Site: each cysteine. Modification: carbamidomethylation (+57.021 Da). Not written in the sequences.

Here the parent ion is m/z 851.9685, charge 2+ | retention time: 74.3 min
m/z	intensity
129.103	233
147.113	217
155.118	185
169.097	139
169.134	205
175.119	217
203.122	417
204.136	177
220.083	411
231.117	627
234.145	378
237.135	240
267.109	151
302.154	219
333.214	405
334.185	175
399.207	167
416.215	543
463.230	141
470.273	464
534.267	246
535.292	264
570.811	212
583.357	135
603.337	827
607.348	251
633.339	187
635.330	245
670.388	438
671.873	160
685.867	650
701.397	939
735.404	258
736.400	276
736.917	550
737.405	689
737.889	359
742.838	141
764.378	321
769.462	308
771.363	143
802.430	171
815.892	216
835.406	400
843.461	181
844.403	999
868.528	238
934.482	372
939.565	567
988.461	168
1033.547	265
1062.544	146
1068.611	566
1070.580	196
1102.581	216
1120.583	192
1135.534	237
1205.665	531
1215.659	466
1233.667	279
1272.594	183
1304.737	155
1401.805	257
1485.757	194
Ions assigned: 147.113 [y1], 234.145 [y2], 333.214 [y3], 470.273 [y4], 583.357 [y5], 670.388 [y6], 769.462 [y7], 868.528 [y8], 939.565 [y9], 1068.611 [y10], 1205.665 [y11], 603.337 [y11++], 1304.737 [y12], 701.397 [y13++], 736.917 [y14++], 802.430 [y15++], 231.117 [b2], 302.154 [b3], 399.207 [b4], 635.330 [b6], 764.378 [b7], 934.482 [b9], 1033.547 [b10], 1120.583 [b11], 1233.667 [b12], 685.867 [b13++], 735.404 [b14++], 129.103 [y1-H2O], 1102.581 [b11-H2O], 1215.659 [b12-H2O], 203.122 [a2], 843.461 [prec-NH3++], 169.097 [int. AP], 237.135 [int. VH], 267.109 [int. HE], 334.185 [int. PVH], 463.230 [int. PVHE], 534.267 [int. PVHEA], 633.339 [int. PVHEAV]
Rank 1: VMAPVHEAVVSLHVSK 99%
Precursor error: -0.7 ppm
Backbone bonds with an ion: 15 of 15
Organism: Homo sapiens
Measured neutral mass: 1701.922 Da
Stretches of unproven order: none

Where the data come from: Sample origin: Homo sapiens. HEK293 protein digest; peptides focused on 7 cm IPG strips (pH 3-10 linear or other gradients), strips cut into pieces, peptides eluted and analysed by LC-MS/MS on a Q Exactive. Conditions of this sample: run type: fraction series; strain: HEK293; material: cells; dose: 250 µg peptide; fraction: 06. Fragment ions were generated by HCD.